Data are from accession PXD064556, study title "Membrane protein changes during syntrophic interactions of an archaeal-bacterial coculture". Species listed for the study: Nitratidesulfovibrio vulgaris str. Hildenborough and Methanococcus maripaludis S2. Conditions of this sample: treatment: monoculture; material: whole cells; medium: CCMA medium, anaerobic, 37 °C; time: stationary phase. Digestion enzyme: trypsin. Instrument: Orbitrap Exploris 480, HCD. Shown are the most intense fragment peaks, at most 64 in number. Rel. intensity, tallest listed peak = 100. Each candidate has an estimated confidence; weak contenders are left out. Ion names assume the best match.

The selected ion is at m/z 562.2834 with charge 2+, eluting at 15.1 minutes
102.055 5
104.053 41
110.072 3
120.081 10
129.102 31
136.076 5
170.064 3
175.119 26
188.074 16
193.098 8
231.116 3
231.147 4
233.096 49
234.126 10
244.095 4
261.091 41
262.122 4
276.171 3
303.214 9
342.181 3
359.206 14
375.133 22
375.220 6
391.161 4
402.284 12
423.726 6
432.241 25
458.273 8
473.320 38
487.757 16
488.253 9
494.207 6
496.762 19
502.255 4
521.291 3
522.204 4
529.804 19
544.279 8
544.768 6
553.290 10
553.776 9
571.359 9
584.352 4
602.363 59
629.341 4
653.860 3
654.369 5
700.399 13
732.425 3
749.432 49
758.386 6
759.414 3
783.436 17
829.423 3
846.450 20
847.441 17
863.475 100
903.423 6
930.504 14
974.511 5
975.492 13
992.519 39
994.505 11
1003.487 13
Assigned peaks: 175.119: y1 +R, 303.214: y2 +K, 402.284: y3 +V, 473.320: y4 +A, 602.363: y5 +E, 749.432: y6 +F, 375.220: y6^2, 863.475: y7 +N, 432.241: y7^2, 992.519: y8 +E, 496.762: y8^2, 261.091: b2 +ME, 375.133: b3 +N, 522.204: b4 +F, 584.352: y5-H2O, 846.450: y7-NH3, 423.726: y7-NH3^2, 974.511: y8-H2O, 975.492: y8-NH3, 487.757: y8-H2O^2, 488.253: y8-NH3^2, 233.096: a2, 494.207: a4, 244.095: internal-EN, 391.161: internal-ENF, 102.055: Imm-E, 104.053: Imm-M, 120.081: Imm-F
Leading candidate: MENFEAVKR
Estimated probability: 99%
Chemical formula: C48H78N14O15S | Calculated mass: 1122.5492 Da | Matched intensity: 68% | Backbone bonds with an ion: 8 of 8 | Protein match: Coenzyme F420 hydrogenase subunit alpha (fruA, Q6LXG9) | Taxon: Methanococcus maripaludis | Precursor neutral mass: 1122.552 Da | Cleavage: one end was not made by the enzyme | Residues whose order the peaks leave open: none